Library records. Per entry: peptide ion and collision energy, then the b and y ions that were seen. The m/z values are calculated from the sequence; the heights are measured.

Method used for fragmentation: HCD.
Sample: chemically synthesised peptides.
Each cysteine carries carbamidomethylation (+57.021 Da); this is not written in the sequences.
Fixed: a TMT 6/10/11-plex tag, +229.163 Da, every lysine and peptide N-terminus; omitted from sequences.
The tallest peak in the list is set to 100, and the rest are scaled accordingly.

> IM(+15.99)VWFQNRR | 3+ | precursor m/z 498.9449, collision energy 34
166.1137 ... 10% = y2++ | 175.1190 ... 100% = y1 | 223.1351 ... 9% = y3++ | 287.1644 ... 13% = y4++ | 331.2201 ... 16% = y2 | 343.2543 ... 57% = b1 | 360.6986 ... 16% = y5++ | 453.7383 ... 19% = y6++
490.2897 ... 63% = b2 | 503.2725 ... 30% = y7++ | 573.3216 ... 16% = y4 | 576.7902 ... 4% = y8++ | 589.3581 ... 69% = b3 | 660.8578 ... 6% = b8++ | 720.3900 ... 13% = y5 | 775.4374 ... 16% = b4

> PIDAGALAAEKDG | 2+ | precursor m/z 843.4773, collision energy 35
440.3070 ... 22% = b2 | 548.3242 ... 31% = y3 | 555.3340 ... 100% = b3 | 626.3711 ... 13% = b4 | 677.3668 ... 15% = y4 | 683.3926 ... 14% = b5 | 748.4039 ... 26% = y5 | 754.4297 ... 28% = b6
805.9614 ... 38% = b12++ | 819.4410 ... 24% = y6 | 867.5137 ... 23% = b7 | 932.5250 ... 14% = y7 | 938.5508 ... 17% = b8 | 1003.5621 ... 6% = y8 | 1009.5880 ... 12% = b9 | 1060.5836 ... 20% = y9
1131.6207 ... 35% = y10 | 1138.6306 ... 7% = b10 | 1246.6477 ... 13% = y11 | 1359.7317 ... 5% = y12

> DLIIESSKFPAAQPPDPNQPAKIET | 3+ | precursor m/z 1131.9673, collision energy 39
345.1971 ... 100% = b1 | 458.2812 ... 100% = b2 | 571.3653 ... 97% = b3 | 613.8508 ... 4% = y9++ | 672.9106 ... 70% = b8++ | 684.4493 ... 41% = b4 | 719.4501 ... 21% = y4 | 719.8906 ... 3% = y11++
746.4448 ... 84% = b9++ | 768.4170 ... 39% = y12++ | 790.4872 ... 5% = y5 | 794.9712 ... 10% = b10++ | 813.4919 ... 33% = b5 | 830.4897 ... 62% = b11++ | 866.0083 ... 32% = b12++ | 887.5400 ... 90% = y6
900.5240 ... 12% = b6 | 930.0376 ... 34% = b13++ | 987.5560 ... 8% = b7 | 1015.5985 ... 8% = y7 | 1084.6038 ... 3% = b16++ | 1129.6415 ... 6% = y8 | 1226.6942 ... 51% = y9 | 1341.7212 ... 4% = y10
1344.8138 ... 15% = b8 | 1438.7739 ... 7% = y11 | 1491.8823 ... 12% = b9 | 1535.8267 ... 14% = y12 | 1659.9722 ... 3% = b11 | 1731.0093 ... 4% = b12 | 1859.0679 ... 3% = b13